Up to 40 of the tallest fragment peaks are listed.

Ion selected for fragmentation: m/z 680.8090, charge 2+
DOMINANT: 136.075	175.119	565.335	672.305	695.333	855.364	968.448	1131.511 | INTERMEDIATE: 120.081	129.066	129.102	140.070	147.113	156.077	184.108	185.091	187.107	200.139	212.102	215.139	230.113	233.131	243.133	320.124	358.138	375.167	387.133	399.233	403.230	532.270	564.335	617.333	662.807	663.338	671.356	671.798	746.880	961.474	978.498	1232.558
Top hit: QTYLC(cam)YEVER, almost certain
Modifications: carbamidomethylation on C5
Error: -6.9 ppm
Bonds covered: 8 of 9
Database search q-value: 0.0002
Source protein: DNA dC->dU-editing enzyme APOBEC-3B (APOBEC3B, Q9UH17)
Location: 213-222
Species: Homo sapiens
Peak annotations: 175.12 y(1) | 403.23 y(3) | 532.27 y(4) | 695.33 y(5) | 855.36 y(6) | 968.45 y(7) | 1131.51 y(8) | 1232.56 y(9) | 230.11 b(2) | 212.10 b(2)-H2O | 375.17 b(3)-H2O | 672.31 p-NH3++ | 136.08 imm Y

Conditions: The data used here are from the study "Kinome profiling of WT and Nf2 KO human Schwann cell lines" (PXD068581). Taxon: Homo sapiens. Recorded for this sample: strain: hTERT ipn02.3 2lambda Schwann cell line; material: cultured Schwann cells; genotype: NF2 knockout; clone: NF2 knockout clone 3; medium: DMEM with 10% fetal bovine serum; extract: multiplexed kinase inhibitor bead (MIB) enrichment. Proteolysis was carried out with trypsin. The measurements used Q Exactive HF as the mass spectrometer and HCD for fragmentation.